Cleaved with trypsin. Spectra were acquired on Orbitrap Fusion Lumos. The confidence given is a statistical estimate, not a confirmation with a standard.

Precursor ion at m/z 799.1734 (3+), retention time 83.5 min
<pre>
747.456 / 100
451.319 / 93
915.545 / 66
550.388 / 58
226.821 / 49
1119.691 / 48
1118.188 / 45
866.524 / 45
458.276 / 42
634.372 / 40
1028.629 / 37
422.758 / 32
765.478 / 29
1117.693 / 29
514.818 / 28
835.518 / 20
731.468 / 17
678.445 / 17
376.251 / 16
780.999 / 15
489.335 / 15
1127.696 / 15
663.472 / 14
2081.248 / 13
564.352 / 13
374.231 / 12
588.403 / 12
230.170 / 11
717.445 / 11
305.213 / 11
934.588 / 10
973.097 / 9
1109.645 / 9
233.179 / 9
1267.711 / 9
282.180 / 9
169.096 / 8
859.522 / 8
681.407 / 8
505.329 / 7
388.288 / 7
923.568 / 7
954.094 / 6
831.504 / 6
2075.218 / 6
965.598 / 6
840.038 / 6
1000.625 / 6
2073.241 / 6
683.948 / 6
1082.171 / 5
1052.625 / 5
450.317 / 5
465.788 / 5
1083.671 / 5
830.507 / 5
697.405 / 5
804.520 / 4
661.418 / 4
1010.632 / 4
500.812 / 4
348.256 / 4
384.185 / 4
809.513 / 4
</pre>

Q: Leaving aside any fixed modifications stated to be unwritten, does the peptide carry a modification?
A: Yes, this peptide carries a TMTpro tag on the N-terminus, a TMTpro tag on K9 and a TMTpro tag on K15.

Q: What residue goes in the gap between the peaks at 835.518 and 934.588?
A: The two peaks differ by 99.070; this matches valine (V), residue mass 99.068.

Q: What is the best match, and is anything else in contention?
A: [TMTpro]-AIVEAAGLK[TMTpro]VGDIVK[TMTpro]
Confidence: 0.99
Alternatives: none

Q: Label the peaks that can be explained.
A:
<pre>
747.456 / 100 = n/a
451.319 / 93 = y1
915.545 / 66 = n/a
550.388 / 58 = y2
226.821 / 49 = n/a
1119.691 / 48 = n/a
1118.188 / 45 = n/a
866.524 / 45 = n/a
458.276 / 42 = n/a
634.372 / 40 = n/a
1028.629 / 37 = n/a
422.758 / 32 = n/a
765.478 / 29 = n/a
1117.693 / 29 = n/a
514.818 / 28 = n/a
835.518 / 20 = y5
731.468 / 17 = b9++
678.445 / 17 = n/a
376.251 / 16 = b1
780.999 / 15 = b10++
489.335 / 15 = b2
1127.696 / 15 = n/a
663.472 / 14 = y3
2081.248 / 13 = n/a
564.352 / 13 = n/a
374.231 / 12 = n/a
588.403 / 12 = b3
230.170 / 11 = n/a
717.445 / 11 = b4
305.213 / 11 = tag ion
934.588 / 10 = y6
973.097 / 9 = b14++
1109.645 / 9 = n/a
233.179 / 9 = n/a
1267.711 / 9 = n/a
282.180 / 9 = n/a
169.096 / 8 = n/a
859.522 / 8 = b6
681.407 / 8 = n/a
505.329 / 7 = n/a
388.288 / 7 = n/a
923.568 / 7 = b13++
954.094 / 6 = y13++
831.504 / 6 = n/a
2075.218 / 6 = n/a
965.598 / 6 = n/a
840.038 / 6 = y11++
1000.625 / 6 = n/a
2073.241 / 6 = n/a
683.948 / 6 = y7++
1082.171 / 5 = n/a
1052.625 / 5 = n/a
450.317 / 5 = n/a
465.788 / 5 = n/a
1083.671 / 5 = n/a
830.507 / 5 = n/a
697.405 / 5 = n/a
804.520 / 4 = y10++
661.418 / 4 = n/a
1010.632 / 4 = y14++
500.812 / 4 = n/a
348.256 / 4 = a1
384.185 / 4 = n/a
809.513 / 4 = b11++
</pre>

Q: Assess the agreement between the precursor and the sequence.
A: The calculated m/z equals 799.1750; accordingly, the error equals -2.0 ppm.

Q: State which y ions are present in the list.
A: y1, y2, y3, y5, y6, y7, y10, y11, y13 and y14.

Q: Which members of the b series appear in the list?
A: b1, b2, b3, b4, b6, b9, b10, b11, b13 and b14.